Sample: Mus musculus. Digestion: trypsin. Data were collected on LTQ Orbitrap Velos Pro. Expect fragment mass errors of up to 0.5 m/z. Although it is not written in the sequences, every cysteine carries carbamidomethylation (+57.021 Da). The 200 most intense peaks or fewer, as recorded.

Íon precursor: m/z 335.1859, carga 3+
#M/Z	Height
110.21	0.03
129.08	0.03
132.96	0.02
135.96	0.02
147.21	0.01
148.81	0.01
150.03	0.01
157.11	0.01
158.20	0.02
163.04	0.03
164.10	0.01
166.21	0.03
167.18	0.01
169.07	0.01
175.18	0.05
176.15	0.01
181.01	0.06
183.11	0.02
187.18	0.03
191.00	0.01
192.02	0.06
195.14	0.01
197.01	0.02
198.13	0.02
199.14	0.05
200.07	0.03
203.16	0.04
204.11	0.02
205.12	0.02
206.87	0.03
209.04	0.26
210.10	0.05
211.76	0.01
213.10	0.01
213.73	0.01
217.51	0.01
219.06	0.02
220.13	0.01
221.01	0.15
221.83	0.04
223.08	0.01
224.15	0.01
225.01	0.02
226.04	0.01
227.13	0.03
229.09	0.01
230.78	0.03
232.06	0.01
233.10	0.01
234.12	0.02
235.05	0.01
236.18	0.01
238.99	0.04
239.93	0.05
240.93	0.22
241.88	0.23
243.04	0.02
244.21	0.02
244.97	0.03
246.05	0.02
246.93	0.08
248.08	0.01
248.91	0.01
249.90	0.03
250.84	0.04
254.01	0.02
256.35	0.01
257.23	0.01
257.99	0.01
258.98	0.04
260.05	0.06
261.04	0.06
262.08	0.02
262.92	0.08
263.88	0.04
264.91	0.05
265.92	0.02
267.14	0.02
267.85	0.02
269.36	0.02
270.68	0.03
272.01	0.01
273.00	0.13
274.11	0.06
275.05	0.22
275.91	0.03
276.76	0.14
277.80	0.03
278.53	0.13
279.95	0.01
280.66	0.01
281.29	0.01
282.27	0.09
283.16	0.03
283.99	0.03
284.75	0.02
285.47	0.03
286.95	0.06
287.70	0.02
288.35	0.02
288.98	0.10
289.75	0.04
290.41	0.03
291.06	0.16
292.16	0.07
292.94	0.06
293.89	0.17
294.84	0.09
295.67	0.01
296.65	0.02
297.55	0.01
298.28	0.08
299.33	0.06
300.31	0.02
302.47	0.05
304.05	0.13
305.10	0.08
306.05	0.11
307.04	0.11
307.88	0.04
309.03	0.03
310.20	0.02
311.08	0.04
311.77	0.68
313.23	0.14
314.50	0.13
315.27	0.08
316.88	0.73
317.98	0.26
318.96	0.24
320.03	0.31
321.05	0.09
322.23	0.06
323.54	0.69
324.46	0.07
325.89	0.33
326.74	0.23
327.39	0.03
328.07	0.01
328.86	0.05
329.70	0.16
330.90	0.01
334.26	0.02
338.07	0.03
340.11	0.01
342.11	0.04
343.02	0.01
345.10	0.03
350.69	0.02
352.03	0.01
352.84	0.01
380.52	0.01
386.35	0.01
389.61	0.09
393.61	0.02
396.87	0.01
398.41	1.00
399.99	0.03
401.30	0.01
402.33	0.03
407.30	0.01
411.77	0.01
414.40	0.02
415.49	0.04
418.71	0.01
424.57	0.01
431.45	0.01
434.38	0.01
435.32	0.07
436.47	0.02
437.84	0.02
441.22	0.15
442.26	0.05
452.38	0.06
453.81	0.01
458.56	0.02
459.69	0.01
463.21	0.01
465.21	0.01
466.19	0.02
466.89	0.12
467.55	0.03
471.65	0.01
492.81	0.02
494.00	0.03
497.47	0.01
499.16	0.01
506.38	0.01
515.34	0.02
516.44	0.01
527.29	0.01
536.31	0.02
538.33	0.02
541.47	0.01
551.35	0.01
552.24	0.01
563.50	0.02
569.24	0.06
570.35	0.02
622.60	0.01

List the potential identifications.
1. AHLIQHER [confident, 99%]

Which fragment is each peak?
m/z 209.04: b_2
m/z 282.27: b_5^2
m/z 304.05: y_2
m/z 311.77: y_7^3
m/z 398.41: y_6^2
m/z 435.32: b_4
m/z 436.47: b_4 13C
m/z 441.22: y_3
m/z 442.26: y_3 13C
m/z 466.89: y_7^2
m/z 569.24: y_4
m/z 570.35: y_4 13C

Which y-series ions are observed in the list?
y2, y3, y4, y6 and y7.

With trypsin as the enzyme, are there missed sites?
None were missed.